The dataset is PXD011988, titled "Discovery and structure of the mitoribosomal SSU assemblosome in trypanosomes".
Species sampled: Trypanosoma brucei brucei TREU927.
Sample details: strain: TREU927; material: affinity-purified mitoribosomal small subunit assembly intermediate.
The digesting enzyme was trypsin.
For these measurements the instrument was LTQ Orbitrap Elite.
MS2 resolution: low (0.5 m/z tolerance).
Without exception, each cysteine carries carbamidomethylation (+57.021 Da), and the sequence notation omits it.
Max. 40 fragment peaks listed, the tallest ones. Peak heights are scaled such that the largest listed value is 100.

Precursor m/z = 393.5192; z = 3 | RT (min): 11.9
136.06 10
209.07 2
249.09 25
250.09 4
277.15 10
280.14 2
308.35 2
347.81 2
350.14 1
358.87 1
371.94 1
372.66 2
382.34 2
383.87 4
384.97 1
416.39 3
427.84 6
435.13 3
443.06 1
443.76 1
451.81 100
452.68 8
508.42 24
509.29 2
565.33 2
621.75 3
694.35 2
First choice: YLAHMQMER
Assignment confidence: 0.99
Formula: C50H79N15O14S2; Calculated monoisotopic mass: 1177.5372 Da; Error: -1.2 ppm; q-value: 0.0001; Taxon: Trypanosoma brucei; Observed mass: 1177.536 Da
Fragment ions:
136.06 10 Y immonium
209.07 2 n/a
249.09 25 a2
250.09 4 n/a
277.15 10 b2
280.14 2 n/a
308.35 2 n/a
347.81 2 y5++
350.14 1 n/a
358.87 1 n/a
371.94 1 n/a
372.66 2 n/a
382.34 2 n/a
383.87 4 n/a
384.97 1 n/a
416.39 3 y6++
427.84 6 n/a
435.13 3 y3
443.06 1 n/a
443.76 1 n/a
451.81 100 y7++
452.68 8 n/a
508.42 24 y8++
509.29 2 n/a
565.33 2 n/a
621.75 3 n/a
694.35 2 n/a